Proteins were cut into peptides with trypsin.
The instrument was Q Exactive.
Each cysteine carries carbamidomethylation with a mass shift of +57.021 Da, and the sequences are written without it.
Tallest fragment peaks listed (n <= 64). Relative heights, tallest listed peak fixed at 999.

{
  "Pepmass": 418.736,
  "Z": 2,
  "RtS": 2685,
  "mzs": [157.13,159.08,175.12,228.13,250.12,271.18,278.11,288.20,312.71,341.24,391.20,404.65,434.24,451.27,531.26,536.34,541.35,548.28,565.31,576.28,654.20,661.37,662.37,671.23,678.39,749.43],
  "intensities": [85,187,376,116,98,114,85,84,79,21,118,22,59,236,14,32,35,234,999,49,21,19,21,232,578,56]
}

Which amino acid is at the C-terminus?
That is arginine (R).

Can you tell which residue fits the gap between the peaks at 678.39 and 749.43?
Observed 71.04, residue mass 71.04, matched to alanine (A).

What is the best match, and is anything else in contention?
1. SAINYLR (confidence 0.99)

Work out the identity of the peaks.
159.08: b2; 175.12: y1; 228.13: int. IN; 250.12: int. NY-CO; 271.18: y2-NH3; 278.11: int. NY; 288.20: y2; 391.20: int. INY; 434.24: y3-NH3; 451.27: y3; 531.26: b5-H2O; 548.28: y4-NH3; 565.31: y4; 661.37: y5-NH3; 678.39: y5; 749.43: y6

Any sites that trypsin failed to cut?
Zero missed sites.

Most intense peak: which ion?
The ion at m/z 565.31 is y4, corresponding to the last 4 residues (NYLR), charge 1+.

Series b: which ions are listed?
b2.

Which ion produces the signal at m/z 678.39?
m/z 678.39 represents y5, namely the last 5 residues (INYLR), charge 1+.